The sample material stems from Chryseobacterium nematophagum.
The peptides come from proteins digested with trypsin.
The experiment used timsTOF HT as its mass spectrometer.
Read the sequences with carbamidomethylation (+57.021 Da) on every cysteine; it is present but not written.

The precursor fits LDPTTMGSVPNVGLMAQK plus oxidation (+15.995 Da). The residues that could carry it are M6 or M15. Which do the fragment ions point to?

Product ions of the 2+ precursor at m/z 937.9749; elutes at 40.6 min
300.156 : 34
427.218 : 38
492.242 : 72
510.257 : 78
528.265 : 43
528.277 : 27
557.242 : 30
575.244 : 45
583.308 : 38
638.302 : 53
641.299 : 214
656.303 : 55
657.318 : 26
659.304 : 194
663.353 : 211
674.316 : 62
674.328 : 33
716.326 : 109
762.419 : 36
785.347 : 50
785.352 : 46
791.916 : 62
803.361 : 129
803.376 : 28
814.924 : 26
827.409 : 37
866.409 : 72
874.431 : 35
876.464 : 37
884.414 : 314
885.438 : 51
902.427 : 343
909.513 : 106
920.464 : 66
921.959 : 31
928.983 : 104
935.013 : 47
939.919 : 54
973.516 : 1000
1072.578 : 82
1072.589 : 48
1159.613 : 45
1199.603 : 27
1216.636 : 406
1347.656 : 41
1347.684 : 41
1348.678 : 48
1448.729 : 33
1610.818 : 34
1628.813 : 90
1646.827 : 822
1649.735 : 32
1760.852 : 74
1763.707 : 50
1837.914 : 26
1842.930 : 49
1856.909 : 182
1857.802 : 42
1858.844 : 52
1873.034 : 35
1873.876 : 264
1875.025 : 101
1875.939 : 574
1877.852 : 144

A modification at M15 accounts for b9 at 902.427, y9 at 973.516 and y12 at 1216.636, whereas one at M6 does not. LDPTTMGSVPNVGLM(+15.99)AQK, with M15 as the site.

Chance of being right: 0.99
Fragment annotation:
y9 973.516
y16 1646.827
y12 1216.636
b9 902.427
b9-H2O 884.414
b6-H2O 641.299
y6 663.353
b6 659.304
b8 803.361
b7 716.326
y9-CH4SO 909.513
p-H2O++ 928.983
y16-H2O 1628.813
y10 1072.578
b5-H2O 510.257
y13 isotope 1348.678
b8-H2O 785.352
y11 1159.613
b5 528.265
y13 1347.684
b4 427.218
y8 876.464
y7 762.419
a9 874.431
int PTT 300.156
y14 1448.729
y10-NH3++ 528.277
y12-NH3 1199.603
y16-H2O++ 814.924